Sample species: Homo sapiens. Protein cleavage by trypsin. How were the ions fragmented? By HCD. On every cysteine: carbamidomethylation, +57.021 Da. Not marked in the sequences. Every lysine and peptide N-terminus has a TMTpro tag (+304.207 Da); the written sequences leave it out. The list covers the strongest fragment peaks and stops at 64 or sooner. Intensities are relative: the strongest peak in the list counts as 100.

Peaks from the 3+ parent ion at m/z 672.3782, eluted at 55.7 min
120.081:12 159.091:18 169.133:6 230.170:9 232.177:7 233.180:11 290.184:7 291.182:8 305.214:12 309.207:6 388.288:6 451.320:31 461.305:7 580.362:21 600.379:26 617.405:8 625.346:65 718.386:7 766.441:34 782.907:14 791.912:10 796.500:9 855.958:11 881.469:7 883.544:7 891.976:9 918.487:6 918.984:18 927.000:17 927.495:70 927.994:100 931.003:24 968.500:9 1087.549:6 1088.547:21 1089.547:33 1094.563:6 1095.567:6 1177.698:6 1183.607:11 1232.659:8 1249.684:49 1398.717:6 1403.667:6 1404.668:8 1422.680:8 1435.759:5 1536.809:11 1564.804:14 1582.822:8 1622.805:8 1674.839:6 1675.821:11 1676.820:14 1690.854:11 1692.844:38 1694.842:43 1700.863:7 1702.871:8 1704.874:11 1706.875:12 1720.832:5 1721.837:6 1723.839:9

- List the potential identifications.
  - GVRPVSFSDWEK: very strong

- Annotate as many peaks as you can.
  immonium F at 120.081 | immonium W at 159.091 | tag ion at 305.214 | b3++ at 309.207 | y1 at 451.320 | b2 at 461.305 | y2 at 580.362 | b3-NH3 at 600.379 | b3 at 617.405 | b9++ at 625.346 | b10++ at 718.386 | y3 at 766.441 | b11++ at 782.907 | b5-NH3 at 796.500 | y4 at 881.469 | y5 at 968.500 | b9-NH3 at 1232.659 | b9 at 1249.684 | y9 at 1398.717 | b10 at 1435.759 | y10-H2O at 1536.809 | b11 at 1564.804

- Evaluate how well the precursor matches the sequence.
  Computed m/z 672.3784, giving -0.3 ppm error.

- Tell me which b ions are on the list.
  b2, b3, b9, b10 and b11.

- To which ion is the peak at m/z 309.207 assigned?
  The signal at m/z 309.207 corresponds to b3++, namely the first 3 residues (GVR), charge 2+.

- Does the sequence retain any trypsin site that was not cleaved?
  None present.